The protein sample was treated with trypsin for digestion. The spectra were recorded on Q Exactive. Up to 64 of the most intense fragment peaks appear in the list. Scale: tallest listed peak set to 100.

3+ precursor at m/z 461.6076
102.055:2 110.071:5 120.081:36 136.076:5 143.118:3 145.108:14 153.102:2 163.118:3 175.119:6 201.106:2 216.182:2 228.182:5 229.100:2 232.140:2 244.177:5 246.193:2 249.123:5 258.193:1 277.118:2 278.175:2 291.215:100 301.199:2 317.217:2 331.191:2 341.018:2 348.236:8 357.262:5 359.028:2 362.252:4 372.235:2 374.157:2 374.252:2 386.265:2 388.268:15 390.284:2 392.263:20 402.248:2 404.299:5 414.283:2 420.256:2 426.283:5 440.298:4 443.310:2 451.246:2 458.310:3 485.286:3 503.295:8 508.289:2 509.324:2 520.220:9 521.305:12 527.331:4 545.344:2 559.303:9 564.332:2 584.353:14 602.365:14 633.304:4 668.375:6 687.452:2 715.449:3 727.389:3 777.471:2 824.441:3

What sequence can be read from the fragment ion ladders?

With m/z 461.6076 and charge 3+, the precursor has a neutral mass of 1381.801 Da.

In the y series, reading runs from the C-terminus and begins at water plus a proton (19.018):
y1 291.215: +272.197 = K(+144.10)
y2 392.263: +101.048 = T
y3 521.305: +129.042 = E
y4 668.375: +147.070 = F
From: last y ion; to: whole peptide (MH+); difference: 714.43 = an open gap

b ions: N-terminus first, starting mass one proton (1.007):
b1 244.177: +243.170 = V with the terminal +144.10
b2 357.262: +113.085 = L/I
b3 458.310: +101.048 = T
b4 545.344: +87.034 = S
b5 602.365: +57.021 = G
b6 715.449: +113.084 = L/I

The peptide comes out as (itraq4)-VLTSGIFETK(itraq4), calculated mass 1381.806 Da. The ladders do not distinguish L from I.

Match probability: 0.99
Ion assignments: {"102.055": "immonium E", "120.081": "immonium F", "145.108": "tag ion", "216.182": "a1", "244.177": "b1", "249.123": "internal FE-CO", "277.118": "internal FE", "291.215": "y1", "357.262": "b2", "374.252": "y2-H2O", "392.263": "y2", "440.298": "b3-H2O", "458.310": "b3", "503.295": "y3-H2O", "521.305": "y3", "527.331": "b4-H2O", "545.344": "b4", "584.353": "b5-H2O", "602.365": "b5", "668.375": "y4", "687.452": "a6", "715.449": "b6"}